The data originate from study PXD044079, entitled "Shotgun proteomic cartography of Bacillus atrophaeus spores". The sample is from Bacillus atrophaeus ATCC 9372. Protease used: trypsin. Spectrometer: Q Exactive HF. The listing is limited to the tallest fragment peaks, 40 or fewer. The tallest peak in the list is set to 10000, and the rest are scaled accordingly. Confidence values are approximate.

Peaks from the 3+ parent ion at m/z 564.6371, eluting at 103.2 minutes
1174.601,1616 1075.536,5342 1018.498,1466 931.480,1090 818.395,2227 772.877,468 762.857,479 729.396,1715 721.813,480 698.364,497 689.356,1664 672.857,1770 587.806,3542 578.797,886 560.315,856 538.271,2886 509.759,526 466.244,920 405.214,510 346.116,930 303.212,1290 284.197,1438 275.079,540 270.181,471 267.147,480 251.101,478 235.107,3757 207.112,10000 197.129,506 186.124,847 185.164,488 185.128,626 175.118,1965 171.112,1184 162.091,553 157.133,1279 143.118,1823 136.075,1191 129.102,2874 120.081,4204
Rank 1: SFLGIVGSLEEQEKR
Posterior probability: 0.99
Alternative assignments: none
Precursor mass error: +0.3 ppm
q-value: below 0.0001
Observed mass: 1690.889 Da
Order not shown by the fragments: S1-F2, Q12-E13
Identified fragments: 175.118: y1 +R, 303.212: y2 +K, 560.315: y4 +QE, 689.356: y5 +E, 818.395: y6 +E, 931.480: y7 +L, 466.244: y7++, 509.759: y8++ +S, 1075.536: y9 +G, 538.271: y9++, 1174.601: y10 +V, 587.806: y10++, 672.857: y12++ +GI, 729.396: y13++ +L, 235.107: b2 +SF, 405.214: b4 +LG, 578.797: y10-H2O++, 207.112: a2, 143.118: internal LG-CO, 171.112: internal LG, 270.181: internal GIV, 284.197: internal LGI, 120.081: immonium F